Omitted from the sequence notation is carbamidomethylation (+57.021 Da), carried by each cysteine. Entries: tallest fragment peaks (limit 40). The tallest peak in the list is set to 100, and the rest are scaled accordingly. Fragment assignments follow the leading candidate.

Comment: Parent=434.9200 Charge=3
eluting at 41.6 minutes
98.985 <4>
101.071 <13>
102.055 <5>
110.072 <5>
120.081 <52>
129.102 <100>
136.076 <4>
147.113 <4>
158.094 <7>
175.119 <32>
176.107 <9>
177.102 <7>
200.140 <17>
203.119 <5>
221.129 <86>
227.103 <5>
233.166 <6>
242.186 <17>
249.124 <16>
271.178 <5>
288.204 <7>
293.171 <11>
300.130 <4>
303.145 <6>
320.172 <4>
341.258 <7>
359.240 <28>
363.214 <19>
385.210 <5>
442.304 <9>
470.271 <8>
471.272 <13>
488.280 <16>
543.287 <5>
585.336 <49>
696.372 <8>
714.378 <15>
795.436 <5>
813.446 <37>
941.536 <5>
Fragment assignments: imm E at 102.055 | imm F at 120.081 | y1-NH3 at 158.094 | y1 at 175.119 | a2 at 221.129 | internal EP at 227.103 | internal LK at 242.186 | b2 at 249.124 | y2-NH3 at 271.178 | y2 at 288.204 | y5^2 at 293.171 | y3 at 359.240 | y4-H2O at 470.271 | y8^2 at 471.272 | y4 at 488.280 | y5 at 585.336 | y6-H2O at 696.372 | y6 at 714.378 | y7-H2O at 795.436 | y7 at 813.446 | y8 at 941.536
Possible peptides:
- TFLKVEPEALR [99%]
Molecular formula: C60H99N15O17; Intensity explained: 64%; Backbone bonds with an ion: 9 of 10; Neutral mass: 1301.738 Da

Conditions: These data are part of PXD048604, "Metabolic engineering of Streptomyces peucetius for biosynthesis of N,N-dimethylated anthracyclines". Derived from Streptomyces peucetius subsp. caesius. The enzyme used for digestion was trypsin. Acquisition details: instrument Q Exactive HF, fragmentation HCD.